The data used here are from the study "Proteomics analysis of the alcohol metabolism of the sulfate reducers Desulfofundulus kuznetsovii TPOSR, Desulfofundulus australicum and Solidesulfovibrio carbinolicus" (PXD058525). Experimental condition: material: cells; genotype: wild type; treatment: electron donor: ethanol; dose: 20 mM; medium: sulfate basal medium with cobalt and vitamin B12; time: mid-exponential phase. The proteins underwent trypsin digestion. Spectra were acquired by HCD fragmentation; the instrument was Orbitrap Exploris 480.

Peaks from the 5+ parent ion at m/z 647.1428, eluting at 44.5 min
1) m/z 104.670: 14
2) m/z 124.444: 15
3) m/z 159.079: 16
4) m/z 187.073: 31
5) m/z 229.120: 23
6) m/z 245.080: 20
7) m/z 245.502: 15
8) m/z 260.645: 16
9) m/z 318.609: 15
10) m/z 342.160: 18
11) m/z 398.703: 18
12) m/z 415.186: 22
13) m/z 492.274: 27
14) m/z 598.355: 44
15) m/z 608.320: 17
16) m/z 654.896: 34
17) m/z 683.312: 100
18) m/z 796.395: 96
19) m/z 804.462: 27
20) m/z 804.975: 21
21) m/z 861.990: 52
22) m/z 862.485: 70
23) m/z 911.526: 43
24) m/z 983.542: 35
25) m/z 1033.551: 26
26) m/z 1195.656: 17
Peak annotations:
m/z 187.07: internal AD
m/z 229.12: internal LD
m/z 245.08: internal DE
m/z 342.16: b7++
m/z 398.70: b8++
m/z 415.19: internal ADEV
m/z 492.27: y10++
m/z 598.36: y12++
m/z 654.90: y13++
m/z 683.31: b7+
m/z 796.40: b8+
m/z 804.46: y16++
m/z 861.99: y17++
m/z 862.49: y17++ isotope
m/z 911.53: y18++
m/z 983.54: y10+
m/z 1033.55: y20++
Leading candidate: DGRPADAILDAADEVDADLIVIGSTGKHGALR
Reliability: fairly confident, 90%
Mods: none; Formula: C137H227N41O49; Calculated monoisotopic mass: 3230.6531 Da; Intensity explained: 83%; Bond coverage: 9 of 31; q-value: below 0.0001; From protein: Universal stress protein (C3Y92_05335, A0A4P6HIP6); Protein positions: 87-118